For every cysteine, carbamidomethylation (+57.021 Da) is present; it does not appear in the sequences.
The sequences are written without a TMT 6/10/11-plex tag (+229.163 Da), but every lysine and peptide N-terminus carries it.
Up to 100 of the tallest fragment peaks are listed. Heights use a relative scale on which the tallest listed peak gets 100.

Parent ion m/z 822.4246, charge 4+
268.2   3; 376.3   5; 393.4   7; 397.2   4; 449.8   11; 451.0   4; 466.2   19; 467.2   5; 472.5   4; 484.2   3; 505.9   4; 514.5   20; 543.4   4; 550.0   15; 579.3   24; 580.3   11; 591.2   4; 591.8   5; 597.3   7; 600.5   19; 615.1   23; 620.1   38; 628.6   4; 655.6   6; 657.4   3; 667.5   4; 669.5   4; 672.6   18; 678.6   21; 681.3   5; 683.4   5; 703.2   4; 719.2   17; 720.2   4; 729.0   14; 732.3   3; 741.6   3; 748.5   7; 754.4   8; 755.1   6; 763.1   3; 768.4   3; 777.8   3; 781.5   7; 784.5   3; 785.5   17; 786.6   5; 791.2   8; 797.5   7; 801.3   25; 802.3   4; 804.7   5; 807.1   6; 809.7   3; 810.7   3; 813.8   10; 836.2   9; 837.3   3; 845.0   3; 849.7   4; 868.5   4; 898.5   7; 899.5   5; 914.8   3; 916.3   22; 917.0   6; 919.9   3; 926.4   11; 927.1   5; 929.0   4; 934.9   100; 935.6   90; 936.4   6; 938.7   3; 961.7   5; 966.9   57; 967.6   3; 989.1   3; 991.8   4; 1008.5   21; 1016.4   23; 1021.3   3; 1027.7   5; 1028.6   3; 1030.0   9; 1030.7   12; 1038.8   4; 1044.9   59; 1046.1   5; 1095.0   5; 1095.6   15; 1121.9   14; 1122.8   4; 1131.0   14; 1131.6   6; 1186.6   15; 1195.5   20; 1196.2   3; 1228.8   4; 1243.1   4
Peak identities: y10 at 1131.6 | y11++ +P at 615.1 | y13++ +AH at 719.2 | y15++ +YA at 836.2 | y16++ +C at 916.3 | y17++ +T at 966.9 | y18++ +V at 1016.4 | y19++ +G at 1044.9 | y21++ +AT at 1131.0 | y22++ +E at 1195.5 | b3 +ELA at 543.4 | b4 +N at 657.4 | b5 +Q at 785.5 | b6 +L at 898.5 | b6++ at 449.8 | b7 +E at 1027.7 | b7++ at 514.5 | b8++ +A at 550.0 | b9++ +T at 600.5 | b11++ +GV at 678.6 | b12++ +T at 729.0 | b15++ +CYA at 926.4 | b17++ +AH at 1030.0 | y14++ or y21+++ at 754.4 | b5 isotope at 786.6 | b7 isotope at 1028.6
Interpretation: ELANQLEATGVTCYAAHPGPVNSELFLR - 99%
Calculated monoisotopic mass: 3285.6655 Da | Mass error: +1.2 ppm | Backbone bonds with an ion: 14 of 27

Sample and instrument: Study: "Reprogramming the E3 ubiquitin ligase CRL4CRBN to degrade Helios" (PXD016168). Species of origin: Homo sapiens. The sample: run type: fraction series; strain: Jurkat; material: cells; health: T-cell acute lymphoblastic leukemia cell line; time: 4 hours; tmt channels: vehicle (DMSO) x3, ALV1 1 µM, ALV2 1 µM; fraction: 13. Enzyme: trypsin. Measured on Orbitrap Fusion Lumos (CID). Fragment tolerance: 0.5 m/z.